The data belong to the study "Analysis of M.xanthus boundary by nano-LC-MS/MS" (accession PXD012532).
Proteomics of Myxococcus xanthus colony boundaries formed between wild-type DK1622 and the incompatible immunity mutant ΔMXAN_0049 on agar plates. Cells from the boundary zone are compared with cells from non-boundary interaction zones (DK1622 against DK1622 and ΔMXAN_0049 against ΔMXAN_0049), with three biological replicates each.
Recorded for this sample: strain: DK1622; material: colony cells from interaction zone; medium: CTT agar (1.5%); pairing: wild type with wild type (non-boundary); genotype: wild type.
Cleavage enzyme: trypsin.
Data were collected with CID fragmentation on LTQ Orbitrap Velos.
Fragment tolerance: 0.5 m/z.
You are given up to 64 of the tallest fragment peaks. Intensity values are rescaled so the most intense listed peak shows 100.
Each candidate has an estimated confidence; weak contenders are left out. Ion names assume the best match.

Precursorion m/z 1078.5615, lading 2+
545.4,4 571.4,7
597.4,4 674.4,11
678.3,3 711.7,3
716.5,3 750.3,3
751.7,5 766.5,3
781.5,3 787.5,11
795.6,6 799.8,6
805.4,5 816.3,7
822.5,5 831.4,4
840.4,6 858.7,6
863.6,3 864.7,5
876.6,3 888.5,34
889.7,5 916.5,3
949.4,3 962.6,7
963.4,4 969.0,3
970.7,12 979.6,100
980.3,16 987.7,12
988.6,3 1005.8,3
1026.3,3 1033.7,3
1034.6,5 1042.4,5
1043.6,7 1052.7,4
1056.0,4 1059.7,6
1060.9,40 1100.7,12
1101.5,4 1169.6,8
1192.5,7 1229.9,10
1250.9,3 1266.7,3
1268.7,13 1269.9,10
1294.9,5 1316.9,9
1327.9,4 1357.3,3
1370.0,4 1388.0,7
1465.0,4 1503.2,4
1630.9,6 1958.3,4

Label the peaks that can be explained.
ion	m/z
y4	545.4
y5	674.4
y6	787.5
b8-H2O	822.5
b8	840.4
y7	888.5
y8-NH3 or y17-H2O++	970.7
y17++	979.6
y8	987.7
y8 iso1	988.6
y9	1100.7
y9 iso1	1101.5
b11	1169.6
y10	1229.9
b12	1268.7
b12 iso1	1269.9
y11	1316.9
b14-H2O	1465.0
y14	1630.9

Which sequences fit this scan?
VVPETQDASELVTLEQLER (prob. 99%)

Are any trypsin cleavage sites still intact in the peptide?
No.

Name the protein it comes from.
Sigma-54 dependent DNA-binding response regulator (MXAN_0937, Q1DDS5), residues 396 to 414.

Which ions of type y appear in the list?
y4, y5, y6, y7, y8, y9, y10, y11, y14 and y17.